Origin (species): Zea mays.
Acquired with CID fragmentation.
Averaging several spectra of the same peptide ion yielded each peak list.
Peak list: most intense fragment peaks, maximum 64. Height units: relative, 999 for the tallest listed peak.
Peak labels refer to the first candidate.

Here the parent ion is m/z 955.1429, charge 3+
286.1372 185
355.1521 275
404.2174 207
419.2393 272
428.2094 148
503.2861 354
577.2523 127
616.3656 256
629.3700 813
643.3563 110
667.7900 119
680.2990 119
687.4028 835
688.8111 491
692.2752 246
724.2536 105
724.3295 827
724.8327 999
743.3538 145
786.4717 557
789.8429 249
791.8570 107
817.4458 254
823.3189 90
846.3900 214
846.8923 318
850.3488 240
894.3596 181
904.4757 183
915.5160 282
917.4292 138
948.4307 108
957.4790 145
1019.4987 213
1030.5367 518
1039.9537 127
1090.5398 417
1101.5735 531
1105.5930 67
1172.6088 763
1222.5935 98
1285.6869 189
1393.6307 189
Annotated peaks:
y4+	404.2174
b4+	428.2094
y5+	503.2861
y6+	616.3656
y13++	643.3563
b13-NH3++	680.2990
y7+	687.4028
b13++	688.8111
b14++	724.3295
b14++ 13C	724.8327
y8+	786.4717
b15++	789.8429
b16++	846.3900
b16++ 13C	846.8923
y9+	915.5160
b18++	917.4292
y10+	1030.5367
y11+	1101.5735
y12+	1172.6088
y13+	1285.6869
Sequences that fit:
1. LENAGIKDEGYGEAMIAADEVAIVASAR, 90%
Order not shown by the fragments: L1-A4, G5-E13, A25-R28